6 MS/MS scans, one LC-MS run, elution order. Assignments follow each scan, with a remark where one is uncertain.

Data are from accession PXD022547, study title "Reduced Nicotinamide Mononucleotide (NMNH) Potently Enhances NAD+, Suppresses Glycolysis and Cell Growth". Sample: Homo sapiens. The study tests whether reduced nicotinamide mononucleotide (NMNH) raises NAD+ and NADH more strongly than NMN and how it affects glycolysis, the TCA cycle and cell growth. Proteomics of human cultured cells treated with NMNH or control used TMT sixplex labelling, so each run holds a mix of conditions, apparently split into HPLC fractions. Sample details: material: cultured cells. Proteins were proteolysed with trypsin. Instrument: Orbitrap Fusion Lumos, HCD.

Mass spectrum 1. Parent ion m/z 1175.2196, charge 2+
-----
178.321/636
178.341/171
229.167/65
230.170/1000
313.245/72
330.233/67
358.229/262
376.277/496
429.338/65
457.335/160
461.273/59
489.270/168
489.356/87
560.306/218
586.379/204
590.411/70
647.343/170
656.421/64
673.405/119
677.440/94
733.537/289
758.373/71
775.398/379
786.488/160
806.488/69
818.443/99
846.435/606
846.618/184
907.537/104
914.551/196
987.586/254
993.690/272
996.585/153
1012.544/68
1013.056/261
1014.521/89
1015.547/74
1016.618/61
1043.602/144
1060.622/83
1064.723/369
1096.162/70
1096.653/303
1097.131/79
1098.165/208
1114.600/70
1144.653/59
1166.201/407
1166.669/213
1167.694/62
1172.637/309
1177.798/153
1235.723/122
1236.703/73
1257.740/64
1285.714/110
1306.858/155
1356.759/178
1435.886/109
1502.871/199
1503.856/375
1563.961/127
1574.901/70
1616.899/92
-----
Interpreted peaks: 376.277 y1 +K(+229.16); 733.537 y2 +K(+229.16); 846.618 y3 +L; 993.690 y4 +F; 1064.723 y5 +A; 1177.798 y6 +I; 1306.858 y7 +E; 1435.886 y8 +E; 1563.961 y9 +Q; 996.585 y13++; 457.335 b2 +K(+229.16)V; 586.379 b3 +E; 673.405 b4 +S; 786.488 b5 +L; 914.551 b6 +Q; 1043.602 b7 +E; 1172.637 b8 +E; 1285.714 b9 +I; 1356.759 b10 +A; 1616.899 b12 +FL; 987.586 b13++ +K(+229.16); 429.338 a2; 1166.201 parent-H2O++; 230.170 intact tag
Best hit: K(+229.16)VESLQEEIAFLK(+229.16)K(+229.16) 98%
Formula: C100[13C]12H188N21[15N]3O29 | Calculated monoisotopic mass: 2348.4288 Da | Precursor neutral mass: 2348.425 Da

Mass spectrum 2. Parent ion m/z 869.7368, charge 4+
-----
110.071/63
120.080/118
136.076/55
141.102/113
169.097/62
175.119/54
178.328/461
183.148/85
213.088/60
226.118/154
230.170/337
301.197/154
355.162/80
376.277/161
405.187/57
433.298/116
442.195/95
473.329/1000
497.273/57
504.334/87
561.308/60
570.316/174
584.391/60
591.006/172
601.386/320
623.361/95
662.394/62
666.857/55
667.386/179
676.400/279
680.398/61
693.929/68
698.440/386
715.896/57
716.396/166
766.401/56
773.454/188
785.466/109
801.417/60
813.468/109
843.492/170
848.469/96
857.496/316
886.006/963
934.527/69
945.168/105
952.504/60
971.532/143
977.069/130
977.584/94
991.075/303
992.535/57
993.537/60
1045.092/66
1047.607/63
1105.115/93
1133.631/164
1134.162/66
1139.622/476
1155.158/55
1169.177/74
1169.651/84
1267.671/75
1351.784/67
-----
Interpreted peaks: 376.277 y1 +K(+229.16); 473.329 y2 +P; 601.386 y3 +Q; 301.197 y3++; 698.440 y4 +P; 785.466 y5 +S; 971.532 y7 +GE; 1139.622 y9 +PA; 570.316 y9++; 1267.671 y11 +GA; 584.391 b4; 1351.784 b11; 676.400 b11++; 773.454 b13++ +PP; 857.496 b15++ +PA; 886.006 b16++ +G; 934.527 b17++ +P; 991.075 b18++ +L; 1047.607 b19++ +L; 1105.115 b20++ +N(+0.98); 1133.631 b21++ +G; 1169.177 b22++ +A; 561.308 y9-H2O++; 667.386 b11-H2O++; 813.468 b14-NH3++; 141.102 internal PA-CO; 169.097 internal PA; 226.118 internal PQ; 355.162 internal PAGE; 442.195 internal ESPQ; 230.170 intact tag
Best hit: (+229.16)-GLLAQGLRPESPPPAGPLLN(+0.98)GAPAGESPQPK(+229.16) 98%
Formula: C150[13C]8H257N39[15N]2O46 | Calculated monoisotopic mass: 3474.9240 Da | Precursor neutral mass: 3474.918 Da

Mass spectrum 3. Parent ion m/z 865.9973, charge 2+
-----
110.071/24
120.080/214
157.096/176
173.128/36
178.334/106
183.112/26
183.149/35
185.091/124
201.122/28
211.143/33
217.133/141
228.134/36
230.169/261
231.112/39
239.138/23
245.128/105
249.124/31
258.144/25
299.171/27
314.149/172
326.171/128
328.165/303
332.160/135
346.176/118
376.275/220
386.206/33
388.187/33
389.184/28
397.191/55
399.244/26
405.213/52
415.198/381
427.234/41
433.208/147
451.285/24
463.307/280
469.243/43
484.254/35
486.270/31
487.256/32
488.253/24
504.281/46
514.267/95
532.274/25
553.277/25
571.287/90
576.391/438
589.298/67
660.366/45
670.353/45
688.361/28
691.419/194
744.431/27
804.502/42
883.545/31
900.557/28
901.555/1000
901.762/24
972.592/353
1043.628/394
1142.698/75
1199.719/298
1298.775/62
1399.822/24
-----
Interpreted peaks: 376.275 y1 +K(+229.16); 463.307 y2 +S; 576.391 y3 +L; 691.419 y4 +D; 804.502 y5 +L; 901.555 y6 +P; 972.592 y7 +A; 1043.628 y8 +A; 1142.698 y9 +V; 1199.719 y10 +G; 185.091 b2 +SP; 332.160 b3 +F; 433.208 b4 +T; 532.274 b5 +V; 589.298 b6 +G; 688.361 b7 +V; 883.545 y6-H2O; 314.149 b3-H2O; 415.198 b4-H2O; 514.267 b5-H2O; 571.287 b6-H2O; 670.353 b7-H2O; 157.096 a2; 405.213 a4; 504.281 a5; 173.128 internal TV-CO; 183.112 internal TV-H2O; 183.149 internal PL-CO; 201.122 internal TV; 211.143 internal PL; 217.133 internal PF-CO; 228.134 internal GVA; 231.112 internal FT-H2O; 245.128 internal PF; 249.124 internal FT; 258.144 internal TVG; 299.171 internal GVAA; 326.171 internal PLD; 328.165 internal PFT-H2O; 346.176 internal PFT; 120.080 imm(F); 230.169 intact tag
Best hit: SPFTVGVAAPLDLSK(+229.16) 99%
Formula: C77[13C]4H132N17[15N]O23 | Calculated monoisotopic mass: 1729.9817 Da | Precursor neutral mass: 1729.980 Da

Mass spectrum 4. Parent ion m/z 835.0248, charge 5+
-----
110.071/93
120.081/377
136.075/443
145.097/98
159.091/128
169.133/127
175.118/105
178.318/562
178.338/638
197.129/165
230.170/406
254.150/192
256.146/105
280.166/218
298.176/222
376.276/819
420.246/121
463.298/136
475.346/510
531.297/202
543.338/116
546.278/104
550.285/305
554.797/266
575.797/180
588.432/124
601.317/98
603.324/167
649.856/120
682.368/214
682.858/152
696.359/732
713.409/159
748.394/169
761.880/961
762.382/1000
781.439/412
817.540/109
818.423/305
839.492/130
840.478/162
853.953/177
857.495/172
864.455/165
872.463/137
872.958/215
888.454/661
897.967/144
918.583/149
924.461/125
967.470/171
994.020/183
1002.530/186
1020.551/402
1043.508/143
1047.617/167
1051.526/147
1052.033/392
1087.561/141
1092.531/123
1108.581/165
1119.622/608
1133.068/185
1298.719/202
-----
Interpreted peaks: 376.276 y1 +K(+229.16); 475.346 y2 +V; 588.432 y3 +L; 817.540 y5 +QT; 918.583 y6 +T; 1047.617 y7 +E; 1298.719 y9 +NH; 649.856 y9++; 872.463 y12++ +C(+57.02)VW; 994.020 y15++ +GSV; 1051.526 y16++ +N(+0.98); 1133.068 y17++ +Y; 531.297 b3 +(+229.16)-SVD; 781.439 b5 +LH; 1108.581 b8 +PTE; 554.797 b8++; 603.324 b9++ +P; 696.359 b10++ +W; 761.880 b11++ +M; 818.423 b12++ +L; 853.953 b13++ +A; 888.454 b14-H2O++; 110.071 imm(H); 136.075 imm(Y); 159.091 imm(W); 230.170 intact tag; 762.382 b11++ iso1; 872.958 y12++ iso1
Best hit: (+229.16)-SVDLHPTEPWMLASLYN(+0.98)GSVC(+57.02)VWNHETQTLVK(+229.16) 90%
Formula: C182[13C]8H290N44[15N]2O55S2 | Calculated monoisotopic mass: 4170.0960 Da | Precursor neutral mass: 4170.088 Da

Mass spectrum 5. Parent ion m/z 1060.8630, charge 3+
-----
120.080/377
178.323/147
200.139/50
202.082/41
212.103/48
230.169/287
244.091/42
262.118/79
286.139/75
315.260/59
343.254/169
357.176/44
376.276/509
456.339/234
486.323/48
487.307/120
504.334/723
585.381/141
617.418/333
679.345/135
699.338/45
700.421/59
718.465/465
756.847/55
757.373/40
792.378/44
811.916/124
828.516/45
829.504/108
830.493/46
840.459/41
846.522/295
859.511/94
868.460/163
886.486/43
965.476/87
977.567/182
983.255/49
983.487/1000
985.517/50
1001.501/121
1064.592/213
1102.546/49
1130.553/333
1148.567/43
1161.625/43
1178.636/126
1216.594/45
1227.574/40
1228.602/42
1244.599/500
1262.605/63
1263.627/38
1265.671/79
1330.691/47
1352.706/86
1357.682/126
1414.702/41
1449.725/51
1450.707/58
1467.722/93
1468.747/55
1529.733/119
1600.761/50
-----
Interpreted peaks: no ion series assigned
Best hit: no confident match
Precursor neutral mass: 3179.567 Da

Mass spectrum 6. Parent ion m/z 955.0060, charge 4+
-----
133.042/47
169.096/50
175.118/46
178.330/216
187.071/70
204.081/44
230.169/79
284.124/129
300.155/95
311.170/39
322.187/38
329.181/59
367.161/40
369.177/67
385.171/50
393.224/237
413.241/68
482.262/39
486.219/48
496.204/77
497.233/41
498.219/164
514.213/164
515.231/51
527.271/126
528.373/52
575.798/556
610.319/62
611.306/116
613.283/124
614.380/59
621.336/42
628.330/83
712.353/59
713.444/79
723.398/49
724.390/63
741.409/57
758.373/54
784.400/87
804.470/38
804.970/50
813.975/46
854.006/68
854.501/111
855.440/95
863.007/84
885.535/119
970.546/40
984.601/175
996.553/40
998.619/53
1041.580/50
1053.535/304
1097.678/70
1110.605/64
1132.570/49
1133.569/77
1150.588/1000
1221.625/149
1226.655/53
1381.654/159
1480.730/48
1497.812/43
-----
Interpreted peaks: 175.118 y1 +R; 393.224 y3 +FA; 621.336 y5 +ID; 311.170 y5++; 784.400 y6 +Y; 855.440 y7 +A; 1053.535 y9 +PT; 527.271 y9++; 1150.588 y10 +P; 575.798 y10++; 1221.625 y11 +A; 1381.654 y12 +C(+57.02); 1480.730 y13 +V; 329.181 b3 +QSL; 628.330 b6 +GEL; 741.409 b7 +I; 863.007 b15++; 1132.570 y10-H2O; 1133.569 y10-NH3; 369.177 b4-NH3; 497.233 b5-H2O; 498.219 b5-NH3; 610.319 b6-H2O; 723.398 b7-H2O; 724.390 b7-NH3; 804.470 b14-H2O++; 854.006 b15-H2O++; 854.501 b15-NH3++; 1110.605 b20-H2O++; 169.096 internal PA; 187.071 internal GE; 284.124 internal PAD; 300.155 internal LGE; 385.171 internal PADT; 413.241 internal LGEL; 514.213 internal PADTE; 528.373 internal AK(+229.16)V; 613.283 internal PADTEV; 614.380 internal NAAK(+229.16); 133.042 imm(C(cam)); 230.169 intact tag; 804.970 b14-H2O++ iso1
Best hit: QSLGELIGTLNAAK(+229.16)VPADTEVVC(+57.02)APPTAYIDFAR 90%
Formula: C167[13C]4H275N42[15N]O53S | Calculated monoisotopic mass: 3815.9971 Da | Precursor neutral mass: 3815.995 Da